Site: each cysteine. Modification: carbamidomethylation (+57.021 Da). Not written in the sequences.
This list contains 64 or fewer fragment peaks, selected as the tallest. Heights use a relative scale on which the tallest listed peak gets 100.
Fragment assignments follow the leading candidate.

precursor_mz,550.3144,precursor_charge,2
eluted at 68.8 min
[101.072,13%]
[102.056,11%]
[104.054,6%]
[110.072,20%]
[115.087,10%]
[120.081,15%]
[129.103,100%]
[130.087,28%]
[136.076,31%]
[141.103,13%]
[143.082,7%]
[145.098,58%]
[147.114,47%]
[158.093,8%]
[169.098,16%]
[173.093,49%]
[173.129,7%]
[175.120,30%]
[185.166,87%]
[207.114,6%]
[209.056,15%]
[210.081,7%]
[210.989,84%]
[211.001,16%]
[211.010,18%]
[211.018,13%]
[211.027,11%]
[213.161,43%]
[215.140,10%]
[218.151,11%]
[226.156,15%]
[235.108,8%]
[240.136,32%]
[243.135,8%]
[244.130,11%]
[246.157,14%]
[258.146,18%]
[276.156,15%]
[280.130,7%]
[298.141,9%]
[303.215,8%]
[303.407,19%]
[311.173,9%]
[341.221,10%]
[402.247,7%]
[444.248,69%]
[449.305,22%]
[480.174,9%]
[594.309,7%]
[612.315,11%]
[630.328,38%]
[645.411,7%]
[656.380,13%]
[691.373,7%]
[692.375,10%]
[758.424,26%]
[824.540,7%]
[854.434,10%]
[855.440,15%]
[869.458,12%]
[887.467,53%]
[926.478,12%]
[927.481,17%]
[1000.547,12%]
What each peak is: [(147.114, "y1 +K"), (276.156, "y2 +E"), (444.248, "y4 +PA"), (630.328, "y5 +W"), (758.424, "y6 +K"), (887.467, "y7 +E"), (1000.547, "y8 +L"), (213.161, "b2 +VL"), (656.380, "b5 +EKW"), (129.103, "y1-H2O"), (130.087, "y1-NH3"), (258.146, "y2-H2O"), (612.315, "y5-H2O"), (869.458, "y7-H2O"), (185.166, "a2"), (280.130, "internal PAE-H2O"), (298.141, "internal PAE"), (102.056, "immonium E")]
Likeliest peptide: VLEKWPAEK - 99%
Mods: none
Elemental formula: C52H82N12O14
Error: +6.3 ppm
Matched intensity: 45%
Measured neutral mass: 1098.614 Da
Order not fixed by the main ion series: P6-A7

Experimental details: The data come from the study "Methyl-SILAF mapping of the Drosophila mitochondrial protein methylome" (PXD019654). Biological source: Drosophila melanogaster. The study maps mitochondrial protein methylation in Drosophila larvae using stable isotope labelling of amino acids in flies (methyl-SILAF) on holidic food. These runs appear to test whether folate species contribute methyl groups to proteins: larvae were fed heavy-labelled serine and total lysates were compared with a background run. Cleavage enzyme: trypsin. Fragmentation was done with HCD.